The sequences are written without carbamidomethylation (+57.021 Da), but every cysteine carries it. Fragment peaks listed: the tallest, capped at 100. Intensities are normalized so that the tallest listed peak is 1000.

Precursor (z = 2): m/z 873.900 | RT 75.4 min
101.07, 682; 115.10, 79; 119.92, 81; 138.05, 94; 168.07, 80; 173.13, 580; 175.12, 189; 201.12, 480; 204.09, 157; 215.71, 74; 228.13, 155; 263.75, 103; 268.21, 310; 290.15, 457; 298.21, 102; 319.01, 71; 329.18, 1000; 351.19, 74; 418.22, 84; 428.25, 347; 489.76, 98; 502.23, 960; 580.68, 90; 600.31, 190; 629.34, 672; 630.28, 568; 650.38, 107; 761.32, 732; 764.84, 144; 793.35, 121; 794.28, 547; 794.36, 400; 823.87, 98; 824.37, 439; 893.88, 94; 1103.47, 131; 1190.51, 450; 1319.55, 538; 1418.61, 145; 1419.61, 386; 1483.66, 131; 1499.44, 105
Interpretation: TVQVESNEVMGAPDDR
Reliability: 0.99
Modifications: none; Molecular formula: C70H115N21O29S; Explained intensity: 61%; Cleavages seen: 10 of 15; Protein match: Leucine-rich repeat flightless-interacting protein 1 (LRRFIP1, Q32MZ4); Position in protein: 385-400; Species: Homo sapiens; Neutral mass: 1745.785 Da; Stretches of unproven order: T1-V2, N7-V9, G11-A12, P13-D14
Fragment ions: 175.12: y1+ | 290.15: y2+ | 502.23: y4+ | 630.28: y6+ | 761.32: y7+ | 1103.47: y10+ | 1190.51: y11+ | 1319.55: y12+ | 1418.61: y13+ | 201.12: b2+ | 329.18: b3+ | 428.25: b4+ | 764.84: y14-H2O++ | 173.13: a2+ | 228.13: internal VQ | 101.07: Q immonium

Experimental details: Sample species: Homo sapiens. Conditions of this sample: material: cells; strain: 143B.TK- and its rho0 derivative (mixed); method: SILAC labelling, Q Exactive; silac mix: rho0 cells versus parental 143B.TK- cells. How were the ions fragmented? By HCD.